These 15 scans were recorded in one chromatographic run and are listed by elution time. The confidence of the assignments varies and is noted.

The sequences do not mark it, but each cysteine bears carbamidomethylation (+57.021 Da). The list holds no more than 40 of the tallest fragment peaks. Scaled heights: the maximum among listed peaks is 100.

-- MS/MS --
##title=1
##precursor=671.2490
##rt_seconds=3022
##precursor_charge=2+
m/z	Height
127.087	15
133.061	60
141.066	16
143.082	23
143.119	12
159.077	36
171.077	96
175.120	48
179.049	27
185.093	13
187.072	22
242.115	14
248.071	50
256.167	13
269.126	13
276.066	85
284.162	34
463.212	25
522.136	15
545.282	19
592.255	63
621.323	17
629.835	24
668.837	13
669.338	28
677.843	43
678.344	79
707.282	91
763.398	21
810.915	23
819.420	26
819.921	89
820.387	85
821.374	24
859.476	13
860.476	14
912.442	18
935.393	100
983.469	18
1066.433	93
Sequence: N(+0.98)CMDIDECQR (0.99)
Elemental formula: C49H80N16O22S3
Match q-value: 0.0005
Taxon: Homo sapiens
Observed mass: 1340.483 Da
Residues whose order the peaks leave open: N1-C2, C8-Q9
Explained peaks:
935.393	y7
1066.433	y8
707.282	y5
276.066	b2
592.255	y4
248.071	a2
175.120	y1
463.212	y3
522.136	b4

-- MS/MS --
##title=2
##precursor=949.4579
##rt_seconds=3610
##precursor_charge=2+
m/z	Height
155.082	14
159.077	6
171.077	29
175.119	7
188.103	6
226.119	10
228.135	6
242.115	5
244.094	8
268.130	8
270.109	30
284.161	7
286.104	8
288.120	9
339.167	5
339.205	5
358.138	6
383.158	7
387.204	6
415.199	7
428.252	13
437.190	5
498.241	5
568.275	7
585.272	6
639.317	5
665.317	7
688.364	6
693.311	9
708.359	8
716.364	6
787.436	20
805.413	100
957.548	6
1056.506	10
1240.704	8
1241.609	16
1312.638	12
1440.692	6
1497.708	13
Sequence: GTELGGAAGQGGHPPGYTSLA (0.90)
Elemental formula: C81H124N24O29
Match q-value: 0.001
Taxon: Homo sapiens
Observed mass: 1896.901 Da
Residues whose order the peaks leave open: G1-T2, G6-A7, G9-Q10, G11-H13, P15-A21
Explained peaks:
805.413	y8
270.109	b3-H2O
1241.609	y13
155.082	int(PG)
1497.708	y17
1312.638	y14
1056.506	y11
288.120	b3
708.359	y7
415.199	int(PPGY)
568.275	b7-H2O
228.135	int(LGG)
1440.692	y16
159.077	b2
639.317	b8-H2O

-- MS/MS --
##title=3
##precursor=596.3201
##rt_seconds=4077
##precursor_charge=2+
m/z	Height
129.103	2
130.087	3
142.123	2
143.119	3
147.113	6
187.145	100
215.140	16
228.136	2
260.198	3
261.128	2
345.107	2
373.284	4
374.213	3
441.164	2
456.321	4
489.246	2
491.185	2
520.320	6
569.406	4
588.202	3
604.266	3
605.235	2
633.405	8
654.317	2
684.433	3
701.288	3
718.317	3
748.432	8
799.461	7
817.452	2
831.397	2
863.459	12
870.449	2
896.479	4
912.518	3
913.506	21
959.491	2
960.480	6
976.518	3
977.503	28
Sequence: TLNN(+0.98)DIM(+15.99)LIK (0.98)
Elemental formula: C51H90N12O18S
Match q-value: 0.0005
Observed mass: 1190.626 Da
Residues whose order the peaks leave open: T1-L2
Explained peaks:
187.145	a2
977.503	y8
913.506	y8-CH4SO
215.140	b2
863.459	y7
748.432	y6
633.405	y5
799.461	y7-CH4SO
960.480	y8-NH3
147.113	y1
520.320	y4
373.284	y3
569.406	y5-CH4SO
456.321	y4-CH4SO
260.198	y2
684.433	y6-CH4SO
374.213	int(IM(+15.99)L)
130.087	y1-NH3
491.185	int(N(+0.98)DIM(+15.99))
959.491	y8-H2O
261.128	int(IM(+15.99))
228.136	int(LN)
345.107	int(NN(+0.98)D)
129.103	y1-H2O
654.317	b6-H2O

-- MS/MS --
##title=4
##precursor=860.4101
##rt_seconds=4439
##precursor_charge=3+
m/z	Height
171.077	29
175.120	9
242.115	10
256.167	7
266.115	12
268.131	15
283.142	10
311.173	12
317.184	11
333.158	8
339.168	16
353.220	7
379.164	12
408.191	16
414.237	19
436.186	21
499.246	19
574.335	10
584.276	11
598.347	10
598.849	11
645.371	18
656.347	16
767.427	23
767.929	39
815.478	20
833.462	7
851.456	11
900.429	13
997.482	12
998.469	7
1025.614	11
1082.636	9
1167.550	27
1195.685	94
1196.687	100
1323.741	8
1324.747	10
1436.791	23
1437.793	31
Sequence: no reliable match
Observed mass: 2578.208 Da

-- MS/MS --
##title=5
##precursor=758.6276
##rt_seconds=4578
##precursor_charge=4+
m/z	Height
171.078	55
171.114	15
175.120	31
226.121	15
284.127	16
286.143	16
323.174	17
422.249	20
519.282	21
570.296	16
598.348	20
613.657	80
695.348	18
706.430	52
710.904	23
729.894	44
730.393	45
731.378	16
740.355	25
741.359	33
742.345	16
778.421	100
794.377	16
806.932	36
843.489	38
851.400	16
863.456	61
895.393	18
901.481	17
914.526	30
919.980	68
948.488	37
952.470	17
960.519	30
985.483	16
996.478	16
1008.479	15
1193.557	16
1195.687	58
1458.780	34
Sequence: GLDGP(+15.99)P(+15.99)GPDGLQGP(+15.99)P(+15.99)GPP(+15.99)GTSSVAHGFLITR (0.20); or GLDGPP(+15.99)GP(+15.99)DGLQGP(+15.99)P(+15.99)GPP(+15.99)GTSSVAHGFLITR (0.20)
Too few site-determining ions to place the modification firmly.
Observed mass: 3030.481 Da
Explained peaks (first sequence):
778.421	y15++
613.657	y18+++
919.980	y18++
863.456	y17++
171.078	int(GP(+15.99))
706.430	y6
730.393	y14++ iso1
729.894	y14++
843.489	y7
948.488	y19++
806.932	y16++
1458.780	y14
175.120	y1
914.526	y8
519.282	y15+++
422.249	y7++
895.393	b10
284.127	int(GP(+15.99)P(+15.99))
286.143	b3
1193.557	b13
1008.479	b11
171.114	b2

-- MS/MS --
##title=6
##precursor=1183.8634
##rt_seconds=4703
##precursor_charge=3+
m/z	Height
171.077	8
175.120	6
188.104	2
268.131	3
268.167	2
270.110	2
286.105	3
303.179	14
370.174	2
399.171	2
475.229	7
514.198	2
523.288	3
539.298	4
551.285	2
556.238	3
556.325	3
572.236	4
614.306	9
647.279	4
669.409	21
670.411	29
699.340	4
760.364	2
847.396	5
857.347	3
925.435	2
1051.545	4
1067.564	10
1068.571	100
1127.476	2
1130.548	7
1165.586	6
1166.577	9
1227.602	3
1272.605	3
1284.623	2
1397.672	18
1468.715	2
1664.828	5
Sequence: GDP(+15.99)GFP(+15.99)GAQGEP(+15.99)GSQGEPGDPGLP(+15.99)GPP(+15.99)GLSIGDGDQR (0.10); or GDP(+15.99)GFP(+15.99)GAQGEPGSQGEP(+15.99)GDPGLP(+15.99)GPP(+15.99)GLSIGDGDQR (0.10); or GDP(+15.99)GFPGAQGEP(+15.99)GSQGEP(+15.99)GDPGLP(+15.99)GPP(+15.99)GLSIGDGDQR (0.10); or GDPGFP(+15.99)GAQGEP(+15.99)GSQGEP(+15.99)GDPGLP(+15.99)GPP(+15.99)GLSIGDGDQR (0.10)
Too few site-determining ions to place the modification firmly.
Observed mass: 3548.568 Da
Explained peaks (first sequence):
1397.672	y14
303.179	y2
614.306	y12++
1130.548	y11
475.229	y4
175.120	y1
847.396	y8
1664.828	y17
647.279	y6
699.340	y14++
572.236	int(P(+15.99)GSQGE)
286.105	b3
556.238	int(P(+15.99)GAQGE)
1227.602	y12
268.131	int(P(+15.99)GP)
1284.623	y13
760.364	y7
370.174	int(P(+15.99)GAQ)
551.285	int(P(+15.99)GPP(+15.99)GL)
270.110	int(PGD)
268.167	int(PGL)

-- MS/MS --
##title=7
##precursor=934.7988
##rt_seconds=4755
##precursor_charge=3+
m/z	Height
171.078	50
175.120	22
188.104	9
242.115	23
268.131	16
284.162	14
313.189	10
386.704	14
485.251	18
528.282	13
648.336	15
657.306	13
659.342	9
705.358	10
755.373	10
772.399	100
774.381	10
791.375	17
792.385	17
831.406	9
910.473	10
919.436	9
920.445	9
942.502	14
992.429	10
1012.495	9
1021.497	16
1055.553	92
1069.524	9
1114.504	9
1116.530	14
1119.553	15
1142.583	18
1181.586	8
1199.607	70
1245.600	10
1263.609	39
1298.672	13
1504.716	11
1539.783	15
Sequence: GSP(+15.99)GPP(+15.99)GPIGPP(+15.99)GFP(+15.99)GAVGSP(+15.99)GLP(+15.99)GLQGER (0.25)
Observed mass: 2801.375 Da
Explained peaks:
772.399	y7
1055.553	y10
1199.607	y12
171.078	int(P(+15.99)G)
1263.609	b14
242.115	int(P(+15.99)GA)
175.120	y1
1142.583	y11
792.385	b9
268.131	int(P(+15.99)GP)
1539.783	y16
942.502	y9
386.704	y7++
1116.530	b13
284.162	int(P(+15.99)GL)
528.282	y10++
1298.672	y13
1504.716	b17
774.381	b9-H2O
755.373	y7-NH3
1245.600	b14-H2O
705.358	y15-NH3++
659.342	y6
831.406	b10-H2O
920.445	y19-NH3++
1181.586	y12-H2O

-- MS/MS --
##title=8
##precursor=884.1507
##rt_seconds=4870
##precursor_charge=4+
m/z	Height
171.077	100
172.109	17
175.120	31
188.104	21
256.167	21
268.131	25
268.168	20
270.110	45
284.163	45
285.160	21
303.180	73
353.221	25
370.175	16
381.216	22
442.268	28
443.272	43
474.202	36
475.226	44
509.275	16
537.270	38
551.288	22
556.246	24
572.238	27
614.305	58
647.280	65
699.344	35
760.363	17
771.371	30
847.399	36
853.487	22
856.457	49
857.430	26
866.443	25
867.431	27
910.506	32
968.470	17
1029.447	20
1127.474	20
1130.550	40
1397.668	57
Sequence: GDPGFP(+15.99)GAQGEPGSQGEPGDP(+15.99)GLP(+15.99)GPP(+15.99)GLSIGDGDQR (0.10); or GDPGFP(+15.99)GAQGEP(+15.99)GSQGEPGDPGLP(+15.99)GPP(+15.99)GLSIGDGDQR (0.10); or GDPGFP(+15.99)GAQGEPGSQGEP(+15.99)GDPGLP(+15.99)GPP(+15.99)GLSIGDGDQR (0.10)
Too few site-determining ions to place the modification firmly.
Observed mass: 3532.574 Da
Explained peaks (first sequence):
171.077	int(P(+15.99)G)
303.180	y2
647.280	y6
614.305	y12++
1397.668	y14
284.163	int(P(+15.99)GL)
270.110	b3
475.226	y4
1130.550	y11
474.202	b5
847.399	y8
699.344	y14++
175.120	y1
268.131	int(P(+15.99)GP)
551.288	int(P(+15.99)GLP(+15.99)GP)
381.216	int(LP(+15.99)GP)
760.363	y7
370.175	int(P(+15.99)GAQ)

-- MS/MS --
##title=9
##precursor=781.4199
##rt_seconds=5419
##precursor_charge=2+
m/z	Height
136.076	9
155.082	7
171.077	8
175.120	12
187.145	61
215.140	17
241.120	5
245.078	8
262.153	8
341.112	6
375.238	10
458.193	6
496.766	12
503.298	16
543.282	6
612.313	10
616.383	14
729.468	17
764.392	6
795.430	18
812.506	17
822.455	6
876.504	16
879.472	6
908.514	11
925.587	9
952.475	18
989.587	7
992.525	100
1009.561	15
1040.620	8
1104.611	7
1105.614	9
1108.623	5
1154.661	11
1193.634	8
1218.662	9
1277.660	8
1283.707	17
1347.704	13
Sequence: TIQ(+0.98)NDIM(+15.99)LLQLSR (0.90); or TIQN(+0.98)DIM(+15.99)LLQLSR (0.10)
Too few site-determining ions to place the modification firmly.
Elemental formula: C66H116N18O23S
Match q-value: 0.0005
Taxon: Homo sapiens
Observed mass: 1560.825 Da
Residues whose order the peaks leave open: T1-I2
Explained peaks (first sequence):
187.145	a2
215.140	b2
1283.707	y11-CH4SO
812.506	y7-CH4SO
729.468	y6
503.298	y4
876.504	y7
616.383	y5
1347.704	y11
175.120	y1
1154.661	y10-CH4SO
375.238	y3
925.587	y8-CH4SO
1218.662	y10
1105.614	y9 iso1
1040.620	y9-CH4SO
262.153	y2
989.587	y8
1104.611	y9

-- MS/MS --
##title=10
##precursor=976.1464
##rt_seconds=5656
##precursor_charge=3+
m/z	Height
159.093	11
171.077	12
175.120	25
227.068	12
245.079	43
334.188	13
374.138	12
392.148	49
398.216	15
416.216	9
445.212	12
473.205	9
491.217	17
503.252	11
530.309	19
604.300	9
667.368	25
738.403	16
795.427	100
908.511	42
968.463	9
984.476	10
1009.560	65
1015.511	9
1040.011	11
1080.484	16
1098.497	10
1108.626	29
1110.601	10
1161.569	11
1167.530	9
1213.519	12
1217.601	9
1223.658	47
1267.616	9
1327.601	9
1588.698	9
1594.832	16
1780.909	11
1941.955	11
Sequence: EDFVLTAAHCWGSNIN(+0.98)VTLGAHNIQR picked at isotope +2 (0.90)
Elemental formula: C127H194N38O40S
Taxon: Homo sapiens
Observed mass: 2925.417 Da (M+2 peak)
Residues whose order the peaks leave open: E1-D2, T6-H9, G12-N14, N23-Q25
Explained peaks:
795.427	y7
1009.560	y9
392.148	b3
1223.658	y11
245.079	b2
908.511	y8
1108.626	y10
175.120	y1
667.368	y5
530.309	y4
491.217	b4
1594.832	y15
738.403	y6
398.216	y7++
334.188	y5++
227.068	b2-H2O
374.138	b3-H2O
159.093	imm. W
1780.909	y16
984.476	b9
473.205	b4-H2O
1217.601	y22++
1588.698	b14
604.300	b5

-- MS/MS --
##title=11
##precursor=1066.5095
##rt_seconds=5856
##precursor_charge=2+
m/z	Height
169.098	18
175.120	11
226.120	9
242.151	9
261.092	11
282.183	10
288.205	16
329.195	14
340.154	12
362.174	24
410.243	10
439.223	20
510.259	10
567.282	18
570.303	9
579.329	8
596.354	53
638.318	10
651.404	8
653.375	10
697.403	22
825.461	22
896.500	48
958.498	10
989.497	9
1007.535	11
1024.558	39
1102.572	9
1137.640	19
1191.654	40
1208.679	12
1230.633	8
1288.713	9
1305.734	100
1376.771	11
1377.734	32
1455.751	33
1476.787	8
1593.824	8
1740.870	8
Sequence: MEMPSTPQQLQN(+0.98)LTEDIR (0.60); or MEMPSTPQQLQ(+0.98)NLTEDIR (0.25)
Too few site-determining ions to place the modification firmly.
Taxon: Homo sapiens
Observed mass: 2131.004 Da
Explained peaks (first sequence):
1455.751	y12
288.205	y2
175.120	y1
261.092	b2
1102.572	y9
989.497	y8
1230.633	y10
1740.870	y15

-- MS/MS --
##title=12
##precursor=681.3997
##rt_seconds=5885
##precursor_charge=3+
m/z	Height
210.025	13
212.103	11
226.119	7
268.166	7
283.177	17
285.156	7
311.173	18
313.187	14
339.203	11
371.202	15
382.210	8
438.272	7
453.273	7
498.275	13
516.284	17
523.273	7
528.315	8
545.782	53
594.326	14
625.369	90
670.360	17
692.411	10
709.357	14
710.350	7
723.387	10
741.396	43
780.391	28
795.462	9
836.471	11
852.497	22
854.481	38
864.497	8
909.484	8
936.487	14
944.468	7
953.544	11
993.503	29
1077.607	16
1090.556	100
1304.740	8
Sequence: GLGVGGLGVPGVGGLGGIPPAAAAK (0.90)
Elemental formula: C92H156N26O26
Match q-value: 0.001
Taxon: Homo sapiens
Observed mass: 2041.177 Da
Residues whose order the peaks leave open: G1-G11, V12-G14, P20-K25
Explained peaks:
625.369	y7
852.497	y10
311.173	int(GVPG)
1077.607	b14
313.187	y7++
692.411	b9-H2O
382.210	int(PAAAA)
528.315	y6
864.497	b11
1304.740	b17
268.166	int(GIP)
285.156	int(GGLG)

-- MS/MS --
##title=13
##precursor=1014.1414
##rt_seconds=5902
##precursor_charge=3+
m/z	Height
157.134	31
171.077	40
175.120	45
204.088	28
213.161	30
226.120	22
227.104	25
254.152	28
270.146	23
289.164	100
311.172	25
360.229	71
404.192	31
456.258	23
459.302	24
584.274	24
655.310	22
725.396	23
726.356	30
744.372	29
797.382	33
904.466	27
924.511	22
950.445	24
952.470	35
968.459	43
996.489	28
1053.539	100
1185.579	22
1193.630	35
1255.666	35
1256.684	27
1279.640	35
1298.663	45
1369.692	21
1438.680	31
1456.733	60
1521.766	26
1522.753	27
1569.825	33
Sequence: unknown
Observed mass: 3039.402 Da

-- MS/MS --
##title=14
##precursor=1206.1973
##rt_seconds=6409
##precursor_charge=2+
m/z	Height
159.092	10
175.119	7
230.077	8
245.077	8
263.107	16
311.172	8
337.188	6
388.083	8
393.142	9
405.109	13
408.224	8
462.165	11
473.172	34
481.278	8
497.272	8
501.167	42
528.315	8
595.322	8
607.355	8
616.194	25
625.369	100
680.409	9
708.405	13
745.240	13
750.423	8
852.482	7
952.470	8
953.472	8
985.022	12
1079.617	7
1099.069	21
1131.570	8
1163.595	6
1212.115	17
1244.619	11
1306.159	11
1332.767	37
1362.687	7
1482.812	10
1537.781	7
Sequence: AAGLGGLGVGGLGVPGVGGLGGIPPAAAAK (0.60)
Observed mass: 2410.380 Da
Explained peaks:
625.369	y7
1332.767	b17
408.224	int(PPAAA)
481.278	int(PGVGGL)
528.315	y6
311.172	int(GVPG)
1079.617	b14
337.188	int(PPAA)

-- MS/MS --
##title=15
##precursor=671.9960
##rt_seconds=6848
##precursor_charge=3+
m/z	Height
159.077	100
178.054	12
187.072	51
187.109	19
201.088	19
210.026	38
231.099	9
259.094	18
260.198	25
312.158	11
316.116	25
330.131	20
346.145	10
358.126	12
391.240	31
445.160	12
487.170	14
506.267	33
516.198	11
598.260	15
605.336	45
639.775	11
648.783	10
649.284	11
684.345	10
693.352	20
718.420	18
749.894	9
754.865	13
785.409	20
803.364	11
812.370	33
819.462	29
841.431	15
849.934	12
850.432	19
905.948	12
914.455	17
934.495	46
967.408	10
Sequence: no peptide assigned
Observed mass: 2012.966 Da

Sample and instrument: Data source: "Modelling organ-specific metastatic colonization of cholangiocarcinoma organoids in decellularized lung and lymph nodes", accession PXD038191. This sample is of Homo sapiens origin. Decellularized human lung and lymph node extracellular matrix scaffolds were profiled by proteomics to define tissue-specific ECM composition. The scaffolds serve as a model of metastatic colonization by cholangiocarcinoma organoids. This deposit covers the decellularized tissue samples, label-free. Sample conditions: material: decellularized lung tissue. Enzymatic digestion was performed using trypsin. Data were collected with HCD fragmentation on Orbitrap Fusion Lumos.